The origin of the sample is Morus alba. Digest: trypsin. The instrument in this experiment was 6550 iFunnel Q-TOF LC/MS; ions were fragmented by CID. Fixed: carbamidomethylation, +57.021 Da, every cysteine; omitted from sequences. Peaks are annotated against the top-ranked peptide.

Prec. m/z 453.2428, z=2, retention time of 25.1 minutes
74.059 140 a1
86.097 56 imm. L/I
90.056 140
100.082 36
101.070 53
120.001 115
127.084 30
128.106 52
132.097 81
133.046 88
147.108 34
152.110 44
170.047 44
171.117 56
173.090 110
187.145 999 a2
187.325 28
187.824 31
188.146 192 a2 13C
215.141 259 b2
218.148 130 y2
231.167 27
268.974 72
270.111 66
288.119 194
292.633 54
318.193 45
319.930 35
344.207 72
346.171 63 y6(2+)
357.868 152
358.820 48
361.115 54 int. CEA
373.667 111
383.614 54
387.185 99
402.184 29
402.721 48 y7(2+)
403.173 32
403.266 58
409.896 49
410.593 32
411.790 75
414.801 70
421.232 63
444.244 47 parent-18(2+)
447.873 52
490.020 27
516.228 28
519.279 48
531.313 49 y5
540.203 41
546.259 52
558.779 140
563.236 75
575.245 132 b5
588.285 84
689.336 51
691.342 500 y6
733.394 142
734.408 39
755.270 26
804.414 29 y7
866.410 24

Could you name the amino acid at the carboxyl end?
That is lysine (K).

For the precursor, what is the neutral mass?
By the relation M = (m/z − 1.00728) × 2, M is 904.471 Da.

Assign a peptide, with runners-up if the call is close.
#1 TLCEAIAK (prob. 95%)

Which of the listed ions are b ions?
b2 and b5.

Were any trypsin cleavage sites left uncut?
No, none.

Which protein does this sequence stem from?
Malate dehydrogenase (L484_016089, W9RYI8, Morus notabilis), residues 149 to 156.

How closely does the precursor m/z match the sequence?
Against the calculated m/z of 453.2417, the error is +2.5 ppm.